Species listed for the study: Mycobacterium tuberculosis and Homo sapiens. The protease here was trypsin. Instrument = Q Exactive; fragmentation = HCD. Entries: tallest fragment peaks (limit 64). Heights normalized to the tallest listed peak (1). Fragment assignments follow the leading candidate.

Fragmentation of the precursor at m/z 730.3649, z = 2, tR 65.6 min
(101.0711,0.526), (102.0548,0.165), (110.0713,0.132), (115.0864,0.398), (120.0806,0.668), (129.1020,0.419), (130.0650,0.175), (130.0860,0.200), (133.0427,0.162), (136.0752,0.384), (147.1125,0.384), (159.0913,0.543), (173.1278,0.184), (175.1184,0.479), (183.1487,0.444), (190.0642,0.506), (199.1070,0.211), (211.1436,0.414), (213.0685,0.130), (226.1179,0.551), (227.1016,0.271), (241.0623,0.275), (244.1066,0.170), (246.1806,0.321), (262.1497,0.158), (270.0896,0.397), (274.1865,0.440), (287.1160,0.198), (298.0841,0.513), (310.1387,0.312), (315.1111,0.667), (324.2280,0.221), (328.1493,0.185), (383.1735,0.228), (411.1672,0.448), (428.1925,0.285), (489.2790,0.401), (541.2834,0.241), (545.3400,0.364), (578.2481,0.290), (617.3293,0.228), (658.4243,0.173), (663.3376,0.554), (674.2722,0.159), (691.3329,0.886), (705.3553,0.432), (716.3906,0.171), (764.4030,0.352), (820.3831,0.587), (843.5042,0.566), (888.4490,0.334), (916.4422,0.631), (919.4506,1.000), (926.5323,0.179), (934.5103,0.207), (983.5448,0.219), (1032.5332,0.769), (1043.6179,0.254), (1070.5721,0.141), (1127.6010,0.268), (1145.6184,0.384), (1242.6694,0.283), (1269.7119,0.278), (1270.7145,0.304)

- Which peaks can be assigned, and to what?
  y1 (147.1125), y2 (246.1806), y4 (489.2790), y6 (705.3553), y7 (820.3831), y8 (919.4506), y9 (1032.5332), y10 (1145.6184), y11 (1242.6694), b2 (315.1111), b3 (428.1925), b4 (541.2834), y1-H2O (129.1020), y1-NH3 (130.0860), y10-H2O (1127.6010), a1 (190.0642), a2 (287.1160), internal-PLL (324.2280), E immonium (102.0548), C(cam) immonium (133.0427), W immonium (159.0913)

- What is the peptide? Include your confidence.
  (cam)-C(cam)PLLVDSEGWVK - 0.85

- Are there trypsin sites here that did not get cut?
  No missed cleavages.

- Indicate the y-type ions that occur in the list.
  y1, y2, y4, y6, y7, y8, y9, y10 and y11.